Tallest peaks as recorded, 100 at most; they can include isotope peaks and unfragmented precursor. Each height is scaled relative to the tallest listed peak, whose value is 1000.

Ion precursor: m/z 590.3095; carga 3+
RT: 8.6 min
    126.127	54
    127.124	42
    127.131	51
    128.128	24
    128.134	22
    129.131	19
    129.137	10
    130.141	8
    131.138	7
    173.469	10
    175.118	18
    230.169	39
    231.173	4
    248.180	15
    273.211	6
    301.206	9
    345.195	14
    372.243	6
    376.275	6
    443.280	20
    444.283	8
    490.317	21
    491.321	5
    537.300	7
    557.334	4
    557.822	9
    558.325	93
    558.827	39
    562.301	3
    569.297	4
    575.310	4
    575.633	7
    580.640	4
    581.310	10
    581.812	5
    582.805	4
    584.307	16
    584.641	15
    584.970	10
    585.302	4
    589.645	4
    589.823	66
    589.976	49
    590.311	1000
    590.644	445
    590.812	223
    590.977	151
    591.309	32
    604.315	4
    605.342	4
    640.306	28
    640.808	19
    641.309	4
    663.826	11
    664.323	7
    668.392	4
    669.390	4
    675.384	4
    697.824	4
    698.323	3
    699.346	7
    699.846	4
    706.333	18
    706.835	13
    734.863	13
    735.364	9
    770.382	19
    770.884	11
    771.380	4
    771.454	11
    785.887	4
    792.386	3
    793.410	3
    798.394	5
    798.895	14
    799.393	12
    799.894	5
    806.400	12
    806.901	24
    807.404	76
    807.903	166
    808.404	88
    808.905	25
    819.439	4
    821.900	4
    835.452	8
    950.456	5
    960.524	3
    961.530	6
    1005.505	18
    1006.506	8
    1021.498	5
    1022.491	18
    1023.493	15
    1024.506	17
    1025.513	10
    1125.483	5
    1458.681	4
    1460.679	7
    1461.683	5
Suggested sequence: unidentified
Measured neutral mass: 1767.907 Da

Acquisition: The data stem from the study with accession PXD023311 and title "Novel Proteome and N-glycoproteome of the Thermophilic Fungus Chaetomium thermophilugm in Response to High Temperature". Species: Thermochaetoides thermophila. Conditions of this sample: strain: CGMCC 3.17990; material: mycelium; medium: CCM medium; time: 3 days growth; temperature: 30, 50 and 55 °C mixed in one TMT set; fraction: 12. Protease used: trypsin. Spectra were acquired by HCD fragmentation; the instrument was Q Exactive Plus.